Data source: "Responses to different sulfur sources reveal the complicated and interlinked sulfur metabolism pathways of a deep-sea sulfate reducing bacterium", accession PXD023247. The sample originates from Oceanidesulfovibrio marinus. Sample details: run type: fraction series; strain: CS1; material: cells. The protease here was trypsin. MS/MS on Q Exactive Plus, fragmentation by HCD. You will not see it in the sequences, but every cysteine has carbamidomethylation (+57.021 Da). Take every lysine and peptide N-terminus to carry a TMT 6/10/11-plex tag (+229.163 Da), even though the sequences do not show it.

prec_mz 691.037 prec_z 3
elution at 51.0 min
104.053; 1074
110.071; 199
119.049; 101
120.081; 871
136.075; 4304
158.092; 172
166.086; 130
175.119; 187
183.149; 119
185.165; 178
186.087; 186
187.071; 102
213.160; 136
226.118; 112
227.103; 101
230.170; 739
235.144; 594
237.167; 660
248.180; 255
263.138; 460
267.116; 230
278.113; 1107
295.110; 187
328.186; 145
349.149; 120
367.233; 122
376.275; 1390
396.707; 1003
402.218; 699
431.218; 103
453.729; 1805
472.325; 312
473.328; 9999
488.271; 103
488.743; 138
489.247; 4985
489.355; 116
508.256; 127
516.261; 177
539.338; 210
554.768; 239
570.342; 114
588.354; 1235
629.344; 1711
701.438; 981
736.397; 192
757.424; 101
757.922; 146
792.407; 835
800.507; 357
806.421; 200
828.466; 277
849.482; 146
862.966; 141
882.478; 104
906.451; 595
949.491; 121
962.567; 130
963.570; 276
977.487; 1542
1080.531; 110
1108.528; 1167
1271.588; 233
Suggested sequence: GDGGLYNAMYVLDPK, probability 99%
Calculated monoisotopic mass: 2070.0862 Da
Protein: Nitrilase (DQK91_00290, A0A6P1ZPH0)
Organism: Oceanidesulfovibrio marinus
Order taken from the database: G1-D2
Ion assignments: 104.05 is imm M | 136.08 is imm Y | 158.09 is internal NA-CO | 185.17 is internal VL-CO | 186.09 is internal NA | 213.16 is internal VL | 230.17 is cleaved tag | 235.14 is internal YV-CO | 237.17 is y2++ | 263.14 is internal YV | 267.12 is internal MY-CO | 278.11 is internal YN | 295.11 is internal MY | 328.19 is internal VLD | 349.15 is internal YNA | 376.28 is y1+ | 402.22 is b2+ | 473.33 is y2+ | 516.26 is b4+ | 570.34 is y3-H2O+ | 588.35 is y3+ | 629.34 is b5+ | 701.44 is y4+ | 792.41 is b6+ | 800.51 is y5+ | 906.45 is b7+ | 949.49 is a8+ | 963.57 is y6+ | 977.49 is b8+ | 1080.53 is a9+ | 1108.53 is b9+ | 1271.59 is b10+